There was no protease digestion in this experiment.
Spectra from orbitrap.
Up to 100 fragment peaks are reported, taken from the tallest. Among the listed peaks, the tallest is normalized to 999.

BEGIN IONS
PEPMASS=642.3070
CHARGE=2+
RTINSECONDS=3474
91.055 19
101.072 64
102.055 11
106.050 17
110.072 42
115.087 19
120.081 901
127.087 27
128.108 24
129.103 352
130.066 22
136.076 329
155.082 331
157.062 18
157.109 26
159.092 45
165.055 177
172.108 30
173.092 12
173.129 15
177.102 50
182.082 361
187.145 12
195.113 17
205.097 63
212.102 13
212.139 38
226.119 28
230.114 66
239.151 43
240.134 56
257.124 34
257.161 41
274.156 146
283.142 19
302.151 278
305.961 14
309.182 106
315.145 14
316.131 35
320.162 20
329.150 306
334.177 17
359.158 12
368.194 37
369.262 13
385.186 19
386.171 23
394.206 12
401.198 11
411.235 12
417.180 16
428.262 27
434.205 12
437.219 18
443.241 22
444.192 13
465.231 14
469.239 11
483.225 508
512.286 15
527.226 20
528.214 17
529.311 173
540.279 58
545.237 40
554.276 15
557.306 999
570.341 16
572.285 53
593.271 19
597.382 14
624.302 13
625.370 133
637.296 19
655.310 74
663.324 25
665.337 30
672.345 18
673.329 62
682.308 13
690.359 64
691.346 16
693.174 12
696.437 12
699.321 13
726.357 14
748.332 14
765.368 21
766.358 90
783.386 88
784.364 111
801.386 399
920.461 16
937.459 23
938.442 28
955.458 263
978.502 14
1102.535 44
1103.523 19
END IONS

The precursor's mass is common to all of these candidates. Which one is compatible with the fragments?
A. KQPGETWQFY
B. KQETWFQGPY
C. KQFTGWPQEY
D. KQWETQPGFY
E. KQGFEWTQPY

D fits best.

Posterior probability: 0.99
Peak labels:
| m/z | ion |
|---|---|
| 101.072 | imm(Q) |
| 102.055 | imm(E) |
| 120.081 | imm(F) |
| 127.087 | internal PG-CO |
| 136.076 | imm(Y) |
| 155.082 | internal PG |
| 159.092 | imm(W) |
| 177.102 | internal GF-CO |
| 182.082 | y1 |
| 205.097 | internal GF |
| 212.102 | internal TQ-H2O |
| 226.119 | internal QP |
| 230.114 | internal TQ |
| 239.151 | b2-H2O |
| 240.134 | b2-NH3 |
| 257.161 | b2 |
| 283.142 | internal QPG |
| 302.151 | internal PGF |
| 315.145 | internal QW |
| 316.131 | internal WE |
| 329.150 | y2 |
| 359.158 | internal ETQ |
| 386.171 | y3 |
| 401.198 | b6^2 |
| 417.180 | internal WET |
| 443.241 | b3 |
| 444.192 | internal QWE |
| 483.225 | y4 |
| 545.237 | internal QWET |
| 554.276 | b4-H2O |
| 572.285 | b4 |
| 673.329 | b5 |
| 783.386 | b6-H2O |
| 784.364 | b6-NH3 |
| 801.386 | b6 |
| 937.459 | b8-H2O |
| 938.442 | b8-NH3 |
| 955.458 | b8 |
| 1102.535 | b9 |